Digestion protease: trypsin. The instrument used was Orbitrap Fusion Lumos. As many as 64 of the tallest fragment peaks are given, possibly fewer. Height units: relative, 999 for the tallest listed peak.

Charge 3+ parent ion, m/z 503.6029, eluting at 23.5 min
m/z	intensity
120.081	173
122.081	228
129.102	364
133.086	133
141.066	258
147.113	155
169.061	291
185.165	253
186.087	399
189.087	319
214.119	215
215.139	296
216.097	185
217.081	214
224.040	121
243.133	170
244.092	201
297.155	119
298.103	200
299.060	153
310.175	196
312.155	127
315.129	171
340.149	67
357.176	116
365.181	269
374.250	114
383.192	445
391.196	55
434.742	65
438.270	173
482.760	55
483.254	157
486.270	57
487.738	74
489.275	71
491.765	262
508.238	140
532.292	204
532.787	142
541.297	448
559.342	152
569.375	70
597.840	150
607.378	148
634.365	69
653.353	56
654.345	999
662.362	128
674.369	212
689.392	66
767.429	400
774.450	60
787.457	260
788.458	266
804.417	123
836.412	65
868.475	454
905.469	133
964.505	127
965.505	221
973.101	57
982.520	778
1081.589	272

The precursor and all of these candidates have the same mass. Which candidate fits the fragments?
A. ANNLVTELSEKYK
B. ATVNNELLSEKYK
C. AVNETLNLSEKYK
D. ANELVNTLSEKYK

Answer: D (ANELVNTLSEKYK).

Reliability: 99%
Annotation: 129.102: y1-H2O; 147.113: y1; 169.061: b2-NH3; 186.087: b2; 189.087: internal-SE-CO; 214.119: internal-VN; 215.139: internal-TL; 216.097: internal-NT; 217.081: internal-SE; 243.133: internal-EL; 244.092: internal-NE; 298.103: b3-NH3; 310.175: y2; 315.129: b3; 357.176: internal-NEL; 434.742: y7^2; 438.270: y3; 482.760: y8-H2O^2; 483.254: y8-NH3^2; 491.765: y8^2; 508.238: internal-SEKY; 532.292: y9-H2O^2; 532.787: y9-NH3^2; 541.297: y9^2; 597.840: y10^2; 653.353: y11-H2O^2; 654.345: y5; 662.362: y11^2; 767.429: y6; 868.475: y7; 964.505: y8-H2O; 982.520: y8; 1081.589: y9